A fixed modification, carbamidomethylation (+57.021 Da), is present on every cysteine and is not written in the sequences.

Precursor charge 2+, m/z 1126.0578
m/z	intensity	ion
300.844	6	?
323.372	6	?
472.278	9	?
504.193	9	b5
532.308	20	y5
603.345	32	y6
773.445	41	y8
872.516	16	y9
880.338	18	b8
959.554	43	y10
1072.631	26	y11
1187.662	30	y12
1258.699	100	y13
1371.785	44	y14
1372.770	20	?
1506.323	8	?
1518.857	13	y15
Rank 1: SGETEDNFIADLSVGLASGQIK
Confidence in the match: almost certain, 99%
Modified residues: none; Monoisotopic mass: 2250.1016 Da; Error: -0.2 ppm; Cleavages seen: 11 of 21

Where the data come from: Source organism: Arabidopsis thaliana. Conditions of this sample: material: seedlings; time: 14 days; extract: anti-GFP co-immunoprecipitate. For digestion, trypsin was used. Mass spectrometer used: Q Exactive. The peak lists were processed by MaxQuant, which moves fragments of known charge to their 1+ m/z.